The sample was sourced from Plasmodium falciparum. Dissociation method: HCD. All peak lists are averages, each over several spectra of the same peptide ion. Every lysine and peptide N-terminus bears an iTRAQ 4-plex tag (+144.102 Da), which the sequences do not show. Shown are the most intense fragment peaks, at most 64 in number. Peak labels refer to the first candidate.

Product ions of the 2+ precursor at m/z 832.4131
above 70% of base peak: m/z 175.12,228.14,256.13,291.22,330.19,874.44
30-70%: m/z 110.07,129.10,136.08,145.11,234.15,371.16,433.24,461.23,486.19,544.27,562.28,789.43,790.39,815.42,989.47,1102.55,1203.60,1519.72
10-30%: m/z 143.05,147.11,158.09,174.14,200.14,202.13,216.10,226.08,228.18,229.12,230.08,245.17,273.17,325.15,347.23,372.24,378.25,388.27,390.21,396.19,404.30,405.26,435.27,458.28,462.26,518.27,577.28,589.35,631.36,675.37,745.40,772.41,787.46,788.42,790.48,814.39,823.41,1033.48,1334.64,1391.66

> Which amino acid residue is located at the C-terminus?
Arginine, symbol R.

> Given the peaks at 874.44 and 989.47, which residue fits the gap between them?
They sit 115.03 apart, and that matches aspartate (D) (residue mass 115.03).

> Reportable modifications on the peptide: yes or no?
None.

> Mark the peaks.
| m/z | ion |
|---|---|
| 145.11 | intact tag |
| 158.09 | y1-NH3 |
| 174.14 | a1 |
| 175.12 | y1 |
| 200.14 | internal NI-CO |
| 202.13 | b1 |
| 216.10 | internal TN |
| 228.14 | internal NI |
| 229.12 | internal LD |
| 245.17 | a2 |
| 273.17 | b2 |
| 330.19 | b3 |
| 390.21 | y3 |
| 433.24 | a4 |
| 461.23 | b4 |
| 518.27 | y4 |
| 544.27 | b5-H2O |
| 562.28 | b5 |
| 631.36 | y5 |
| 675.37 | b6 |
| 745.40 | y6 |
| 790.39 | b7 |
| 823.41 | p-H2O(2+) |
| 874.44 | y7 |
| 989.47 | y8 |
| 1033.48 | b9 |
| 1102.55 | y9 |
| 1203.60 | y10 |
| 1334.64 | y11 |
| 1391.66 | y12 |

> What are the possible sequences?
{"GAGMTLDENIQTNR": "high"}